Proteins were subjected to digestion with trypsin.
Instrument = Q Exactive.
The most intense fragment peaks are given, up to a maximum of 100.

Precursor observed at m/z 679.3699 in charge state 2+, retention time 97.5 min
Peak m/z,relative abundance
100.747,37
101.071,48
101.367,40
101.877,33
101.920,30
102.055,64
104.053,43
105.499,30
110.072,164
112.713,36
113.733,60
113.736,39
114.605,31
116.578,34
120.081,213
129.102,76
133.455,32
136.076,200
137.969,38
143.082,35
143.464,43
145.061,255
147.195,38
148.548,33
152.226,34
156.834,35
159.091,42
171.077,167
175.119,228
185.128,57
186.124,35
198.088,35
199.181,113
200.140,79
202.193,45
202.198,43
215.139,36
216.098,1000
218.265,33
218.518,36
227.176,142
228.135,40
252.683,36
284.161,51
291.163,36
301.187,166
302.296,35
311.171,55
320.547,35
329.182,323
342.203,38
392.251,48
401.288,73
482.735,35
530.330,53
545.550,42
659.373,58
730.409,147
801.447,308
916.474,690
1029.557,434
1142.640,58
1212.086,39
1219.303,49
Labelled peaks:
175.12 → y1 +R
401.29 → y3 +LL
530.33 → y4 +E
659.37 → y5 +E
730.41 → y6 +A
801.45 → y7 +A
916.47 → y8 +D
1029.56 → y9 +L
1142.64 → y10 +L
145.06 → b2 +SG
216.10 → b3 +A
329.18 → b4 +L
198.09 → b3-H2O
311.17 → b4-H2O
301.19 → a4
143.08 → int AA
185.13 → int AL
199.18 → int LL-CO
227.18 → int LL
342.20 → int LLD
102.06 → Imm-E
Candidate: SGALLDAAEELLR
Estimated confidence: confident, 99%
Molecular formula: C58H100N16O21
Theoretical neutral mass: 1356.7249 Da
Error: +0.3 ppm
Share of listed intensity explained: 65%
Backbone bonds with an ion: 10 of 12
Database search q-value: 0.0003
Observed mass: 1356.725 Da
Termini: one end was not made by the enzyme
Order not fixed by the main ion series: S1-G2